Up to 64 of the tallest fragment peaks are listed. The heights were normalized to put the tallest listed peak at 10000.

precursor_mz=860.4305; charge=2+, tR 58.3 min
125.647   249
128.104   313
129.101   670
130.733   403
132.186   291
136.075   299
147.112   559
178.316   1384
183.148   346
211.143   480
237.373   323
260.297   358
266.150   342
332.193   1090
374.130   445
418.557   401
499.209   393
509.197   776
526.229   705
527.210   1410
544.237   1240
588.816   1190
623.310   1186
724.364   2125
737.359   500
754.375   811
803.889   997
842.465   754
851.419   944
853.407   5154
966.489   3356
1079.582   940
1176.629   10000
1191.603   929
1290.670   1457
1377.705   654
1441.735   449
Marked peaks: 147.112 -> y1 +K; 332.193 -> y3 +NA; 623.310 -> y5 +YQ; 724.364 -> y6 +T; 853.407 -> y7 +E; 966.489 -> y8 +I; 1079.582 -> y9 +L; 1176.629 -> y10 +P; 588.816 -> y10++; 1290.670 -> y11 +N; 1377.705 -> y12 +S; 803.889 -> y15++ +GDG; 544.237 -> b6; 754.375 -> b8 +PL; 129.101 -> y1-H2O; 526.229 -> b6-H2O; 527.210 -> b6-NH3; 851.419 -> parent-H2O++; 183.148 -> internal-PL-CO; 211.143 -> internal-PL; 374.130 -> internal-DGSN; 136.075 -> imm Y
Peptide call: LGDGSNPLIETYQNAK (99%)
Chemical formula: C74H118N20O27 | Share of listed intensity explained: 82% | Backbone bonds with an ion: 11 of 15 | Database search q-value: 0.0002 | Measured neutral mass: 1718.846 Da

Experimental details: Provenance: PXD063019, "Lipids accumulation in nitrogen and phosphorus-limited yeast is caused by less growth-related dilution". Species in the dataset: Yarrowia lipolytica and Rhodotorula toruloides. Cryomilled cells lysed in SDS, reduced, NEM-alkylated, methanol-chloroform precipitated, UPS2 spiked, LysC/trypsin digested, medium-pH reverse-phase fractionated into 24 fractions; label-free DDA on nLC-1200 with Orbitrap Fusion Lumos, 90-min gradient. Experimental condition: strain: IFO0880; material: cells; method: label-free data-dependent acquisition, Orbitrap Fusion Lumos. Proteolytic enzyme: trypsin. Note that fragmentation was by HCD.